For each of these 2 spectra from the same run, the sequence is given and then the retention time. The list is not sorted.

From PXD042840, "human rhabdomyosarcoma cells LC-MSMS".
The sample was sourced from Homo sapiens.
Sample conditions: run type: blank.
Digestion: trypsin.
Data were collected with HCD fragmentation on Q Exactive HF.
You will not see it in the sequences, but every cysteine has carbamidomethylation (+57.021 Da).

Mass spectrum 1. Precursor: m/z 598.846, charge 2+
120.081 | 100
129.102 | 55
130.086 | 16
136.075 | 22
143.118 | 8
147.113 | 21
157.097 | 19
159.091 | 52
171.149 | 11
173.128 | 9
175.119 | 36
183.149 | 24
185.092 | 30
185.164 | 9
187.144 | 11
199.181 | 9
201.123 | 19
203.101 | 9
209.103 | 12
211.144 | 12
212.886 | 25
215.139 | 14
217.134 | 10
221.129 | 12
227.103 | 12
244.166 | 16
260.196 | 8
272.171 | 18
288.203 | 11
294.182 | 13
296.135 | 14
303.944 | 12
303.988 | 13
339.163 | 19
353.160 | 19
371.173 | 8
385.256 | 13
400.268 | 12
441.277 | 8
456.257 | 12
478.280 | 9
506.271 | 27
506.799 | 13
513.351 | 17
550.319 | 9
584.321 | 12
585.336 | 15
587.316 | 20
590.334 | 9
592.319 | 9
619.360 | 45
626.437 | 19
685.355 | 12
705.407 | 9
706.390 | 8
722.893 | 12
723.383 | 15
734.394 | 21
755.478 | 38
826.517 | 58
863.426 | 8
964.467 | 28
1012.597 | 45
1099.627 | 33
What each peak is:
- y7, 826.52
- y1-H2O, 129.10
- immonium W, 159.09
- y8, 1012.60
- y6, 755.48
- y9, 1099.63
- b2, 185.09
- y1, 147.11
- b3-H2O, 353.16
- y5, 626.44
- a2, 157.10
- y4, 513.35
- y1-NH3, 130.09
- y2, 244.17
- y8^2, 506.80
- y3, 400.27
- y9^2, 550.32
- parent-NH3^2, 590.33
- b3, 371.17
Candidate peptides: {"PSWAELLRPK": 0.99}
Retention time: 63.2 min

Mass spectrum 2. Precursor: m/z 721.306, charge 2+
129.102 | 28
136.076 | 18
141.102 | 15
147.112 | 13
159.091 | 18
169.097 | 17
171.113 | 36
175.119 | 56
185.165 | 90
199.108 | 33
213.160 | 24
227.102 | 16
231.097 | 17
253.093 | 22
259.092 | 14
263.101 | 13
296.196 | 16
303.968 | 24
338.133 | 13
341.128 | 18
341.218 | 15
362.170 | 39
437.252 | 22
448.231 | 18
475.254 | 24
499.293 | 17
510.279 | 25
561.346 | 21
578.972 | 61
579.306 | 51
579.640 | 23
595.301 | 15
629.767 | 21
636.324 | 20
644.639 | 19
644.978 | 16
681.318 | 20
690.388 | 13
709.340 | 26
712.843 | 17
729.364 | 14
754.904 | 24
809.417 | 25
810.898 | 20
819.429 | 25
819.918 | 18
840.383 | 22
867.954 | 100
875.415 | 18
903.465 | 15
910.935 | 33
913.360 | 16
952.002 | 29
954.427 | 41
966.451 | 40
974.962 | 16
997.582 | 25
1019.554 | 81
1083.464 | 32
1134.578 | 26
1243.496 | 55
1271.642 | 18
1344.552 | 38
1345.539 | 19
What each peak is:
- y1, 175.12
- y9, 1243.50
- y7, 954.43
- y10, 1344.55
- a2, 171.11
- b2, 199.11
- y8, 1083.46
- y5, 709.34
- y6, 840.38
- b3-H2O, 341.13
- y3, 448.23
- immonium W, 159.09
- y4, 595.30
Candidate peptides: {"PTCENMNFSWR": 0.99}
Retention time: 42.0 min